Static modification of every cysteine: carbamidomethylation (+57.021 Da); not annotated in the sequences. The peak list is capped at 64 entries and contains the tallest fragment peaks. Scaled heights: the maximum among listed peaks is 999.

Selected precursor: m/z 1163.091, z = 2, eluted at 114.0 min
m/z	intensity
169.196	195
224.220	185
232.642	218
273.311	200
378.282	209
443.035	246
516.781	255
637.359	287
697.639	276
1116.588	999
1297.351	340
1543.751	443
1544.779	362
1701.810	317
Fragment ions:
mz,ion
637.359,y5
1116.588,y10
1543.751,y15
1701.810,y17
Match: IFYSITGPGADSPPEGVFTIEK (prob. 0.60)

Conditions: Derived from Mus musculus. The sample: strain: RENCA; tumor type: renal cancer; extract: membrane-enriched fraction. Digestion was done with trypsin. Instrument and fragmentation method: Q Exactive, HCD.